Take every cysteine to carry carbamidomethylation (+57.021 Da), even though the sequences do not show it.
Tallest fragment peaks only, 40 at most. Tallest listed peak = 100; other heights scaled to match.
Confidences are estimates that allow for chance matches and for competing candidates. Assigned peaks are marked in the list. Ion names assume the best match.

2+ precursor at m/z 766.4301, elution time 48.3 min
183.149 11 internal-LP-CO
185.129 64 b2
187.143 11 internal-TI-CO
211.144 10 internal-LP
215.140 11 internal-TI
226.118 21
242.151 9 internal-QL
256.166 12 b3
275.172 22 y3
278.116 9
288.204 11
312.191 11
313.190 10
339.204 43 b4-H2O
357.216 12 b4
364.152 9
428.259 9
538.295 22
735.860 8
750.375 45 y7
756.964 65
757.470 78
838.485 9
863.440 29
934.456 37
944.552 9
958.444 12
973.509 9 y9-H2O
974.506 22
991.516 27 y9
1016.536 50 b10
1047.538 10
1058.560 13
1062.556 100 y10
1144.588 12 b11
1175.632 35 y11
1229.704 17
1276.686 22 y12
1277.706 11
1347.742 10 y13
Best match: LAATIAQLPDQIGAK plus a sodium ion in place of a proton (+21.982 Da), site not determined
Certainty: strong, 90%
Alternative assignments: -
Observed mass: 1530.846 Da

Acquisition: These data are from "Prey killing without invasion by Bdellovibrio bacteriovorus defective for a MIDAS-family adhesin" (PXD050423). The sample: organism: Escherichia coli prey with Bdellovibrio bacteriovorus predator; strain: B. bacteriovorus HD100 Δbd0875 on E. coli S17-1; material: empty bdelloplasts enriched by Percoll gradient; genotype: predator deletion of bd0875 (MIDAS adhesin). Digestion protease: trypsin. Measured on Q Exactive (HCD).